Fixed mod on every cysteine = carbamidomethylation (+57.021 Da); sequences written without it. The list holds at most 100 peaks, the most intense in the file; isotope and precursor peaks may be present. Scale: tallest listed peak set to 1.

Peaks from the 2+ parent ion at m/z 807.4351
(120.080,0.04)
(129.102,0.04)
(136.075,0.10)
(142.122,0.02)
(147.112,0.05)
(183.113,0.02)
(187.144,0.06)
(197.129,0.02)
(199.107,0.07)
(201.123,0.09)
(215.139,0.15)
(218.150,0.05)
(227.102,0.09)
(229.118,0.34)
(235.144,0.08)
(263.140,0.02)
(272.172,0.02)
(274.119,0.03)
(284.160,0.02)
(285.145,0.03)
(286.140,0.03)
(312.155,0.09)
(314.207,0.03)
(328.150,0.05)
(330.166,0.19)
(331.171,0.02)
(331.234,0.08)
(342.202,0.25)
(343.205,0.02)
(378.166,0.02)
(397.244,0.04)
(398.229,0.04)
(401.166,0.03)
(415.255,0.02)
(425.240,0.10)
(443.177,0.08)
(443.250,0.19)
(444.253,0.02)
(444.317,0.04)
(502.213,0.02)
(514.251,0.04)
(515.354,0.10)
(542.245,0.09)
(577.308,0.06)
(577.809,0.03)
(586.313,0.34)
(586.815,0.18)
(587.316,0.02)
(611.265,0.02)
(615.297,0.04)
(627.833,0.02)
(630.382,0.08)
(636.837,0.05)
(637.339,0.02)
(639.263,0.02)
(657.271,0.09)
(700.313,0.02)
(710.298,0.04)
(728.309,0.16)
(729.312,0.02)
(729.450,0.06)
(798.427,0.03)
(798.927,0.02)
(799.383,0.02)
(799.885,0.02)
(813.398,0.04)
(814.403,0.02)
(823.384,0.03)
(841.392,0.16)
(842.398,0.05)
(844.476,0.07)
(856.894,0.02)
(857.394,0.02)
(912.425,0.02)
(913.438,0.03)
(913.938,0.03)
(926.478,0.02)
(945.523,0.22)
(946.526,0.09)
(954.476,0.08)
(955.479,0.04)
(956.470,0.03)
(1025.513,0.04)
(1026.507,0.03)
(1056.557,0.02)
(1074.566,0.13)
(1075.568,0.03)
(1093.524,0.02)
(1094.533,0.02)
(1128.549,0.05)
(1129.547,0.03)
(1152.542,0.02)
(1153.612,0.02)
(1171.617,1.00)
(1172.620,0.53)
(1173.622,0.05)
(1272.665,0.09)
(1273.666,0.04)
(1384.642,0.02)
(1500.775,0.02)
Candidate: IDLTPETDVDAILAK (very high)
Molecular formula: C71H120N16O26
Error: -0.2 ppm
Backbone bonds with an ion: 14 of 14
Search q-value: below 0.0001
Precursor neutral mass: 1612.856 Da
Peak assignments: 147.112 (y1 +K); 218.150 (y2 +A); 331.234 (y3 +L); 444.317 (y4 +I); 515.354 (y5 +A); 630.382 (y6 +D); 729.450 (y7 +V); 844.476 (y8 +D); 945.523 (y9 +T); 1074.566 (y10 +E); 1171.617 (y11 +P); 586.313 (y11++); 1272.665 (y12 +T); 636.837 (y12++); 1500.775 (y14 +DL); 229.118 (b2 +ID); 342.202 (b3 +L); 443.250 (b4 +T); 129.102 (y1-H2O); 1056.557 (y10-H2O); 1153.612 (y11-H2O); 577.308 (y11-H2O++); 627.833 (y12-H2O++); 425.240 (b4-H2O); 1152.542 (b11-H2O); 201.123 (a2); 314.207 (a3); 415.255 (a4); 798.427 (prec-H2O++); 187.144 (internal LT-CO); 197.129 (internal LT-H2O); 199.107 (internal TP); 215.139 (internal LT); 227.102 (internal PE); 286.140 (internal VDA); 312.155 (internal DLT-H2O); 328.150 (internal TPE); 330.166 (internal DLT); 401.166 (internal DVDA); 443.177 (internal PETD); 542.245 (internal PETDV); 657.271 (internal PETDVD); 331.171 (internal DLT iso1); 343.205 (b3 iso1); 444.253 (b4 iso1); 577.809 (y11-H2O++ iso1); 586.815 (y11++ iso1); 587.316 (y11++ iso2); 637.339 (y12++ iso1); 798.927 (prec-H2O++ iso1); 946.526 (y9 iso1); 1075.568 (y10 iso1); 1172.620 (y11 iso1); 1173.622 (y11 iso2); 1273.666 (y12 iso1)

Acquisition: Source organism: Prevotella intermedia ATCC 25611 = DSM 20706. Sample details: strain: ATCC 25611. For digestion, trypsin was used. What were the spectra measured on? Orbitrap Fusion Lumos.